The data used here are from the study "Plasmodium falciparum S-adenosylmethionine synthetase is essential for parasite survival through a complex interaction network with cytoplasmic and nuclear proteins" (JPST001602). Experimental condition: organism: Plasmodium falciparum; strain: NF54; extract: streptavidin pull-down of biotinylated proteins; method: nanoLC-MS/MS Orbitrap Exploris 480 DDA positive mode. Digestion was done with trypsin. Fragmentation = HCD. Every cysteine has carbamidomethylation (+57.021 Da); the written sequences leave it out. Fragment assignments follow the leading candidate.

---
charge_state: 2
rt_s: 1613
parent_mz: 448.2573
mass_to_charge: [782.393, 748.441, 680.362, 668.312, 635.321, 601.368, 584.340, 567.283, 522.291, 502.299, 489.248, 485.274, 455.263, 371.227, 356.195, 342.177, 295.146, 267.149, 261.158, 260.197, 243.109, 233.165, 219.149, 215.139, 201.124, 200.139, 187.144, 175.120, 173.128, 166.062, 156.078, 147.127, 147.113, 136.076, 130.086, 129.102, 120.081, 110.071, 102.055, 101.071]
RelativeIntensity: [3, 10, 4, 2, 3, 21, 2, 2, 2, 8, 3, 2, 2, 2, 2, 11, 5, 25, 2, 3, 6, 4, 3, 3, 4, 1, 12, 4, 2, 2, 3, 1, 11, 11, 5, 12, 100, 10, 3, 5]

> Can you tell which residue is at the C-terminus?
Lysine (K)

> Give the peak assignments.
147.113 = y1 | 260.197 = y2 | 502.299 = y4 | 601.368 = y5 | 748.441 = y6 | 295.146 = b2 | 129.102 = y1-H2O | 130.086 = y1-NH3 | 371.227 = y3-NH3 | 485.274 = y4-NH3 | 584.340 = y5-NH3 | 267.149 = a2 | 243.109 = int(NQ) | 342.177 = int(VNQ) | 356.195 = int(NQI) | 455.263 = int(VNQI) | 489.248 = int(FVNQ) | 101.071 = imm Q | 120.081 = imm F

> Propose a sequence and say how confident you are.
FFVNQIK
Confidence: very high, 99%

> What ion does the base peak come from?
For m/z 120.081, the assignment is imm F: the immonium ion of phenylalanine.

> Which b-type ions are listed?
b2.